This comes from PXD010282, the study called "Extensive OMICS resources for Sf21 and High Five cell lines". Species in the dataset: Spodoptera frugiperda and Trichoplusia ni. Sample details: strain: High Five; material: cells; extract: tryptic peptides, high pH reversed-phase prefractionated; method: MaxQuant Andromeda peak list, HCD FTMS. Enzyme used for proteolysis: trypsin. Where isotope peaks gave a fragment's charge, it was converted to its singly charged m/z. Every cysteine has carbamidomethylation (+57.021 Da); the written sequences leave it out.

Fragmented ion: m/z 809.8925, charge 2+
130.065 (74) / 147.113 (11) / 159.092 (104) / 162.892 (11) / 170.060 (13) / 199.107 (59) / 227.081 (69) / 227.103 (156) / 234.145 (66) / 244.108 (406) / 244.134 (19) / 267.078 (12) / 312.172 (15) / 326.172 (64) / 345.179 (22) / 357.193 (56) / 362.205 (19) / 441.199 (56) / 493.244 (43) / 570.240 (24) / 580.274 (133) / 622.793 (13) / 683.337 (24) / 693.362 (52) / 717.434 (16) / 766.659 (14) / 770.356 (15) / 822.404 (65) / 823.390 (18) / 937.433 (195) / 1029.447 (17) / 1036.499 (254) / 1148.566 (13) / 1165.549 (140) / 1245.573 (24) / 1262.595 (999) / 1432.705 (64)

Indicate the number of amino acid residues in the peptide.
Number of residues: 14.

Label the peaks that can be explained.
147.113 (y1 +K) | 234.145 (y2 +S) | 362.205 (y3 +Q) | 493.244 (y4 +M) | 580.274 (y5 +S) | 693.362 (y6 +L) | 822.404 (y7 +E) | 937.433 (y8 +D) | 1036.499 (y9 +V) | 1165.549 (y10 +E) | 1262.595 (y11 +P) | 1432.705 (y13 +GL) | 244.108 (b2 +WG) | 357.193 (b3 +L) | 345.179 (y3-NH3) | 1245.573 (y11-NH3) | 622.793 (y11-H2O 2+) | 199.107 (int. PE-CO) | 227.103 (int. PE) | 326.172 (int. PEV) | 441.199 (int. PEVD) | 570.240 (int. PEVDE) | 159.092 (W immonium)

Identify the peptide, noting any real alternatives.
1. WGLPEVDELSMQSK, confident, 99%

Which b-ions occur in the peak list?
b2 and b3.

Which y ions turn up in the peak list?
y1, y2, y3, y4, y5, y6, y7, y8, y9, y10, y11 and y13.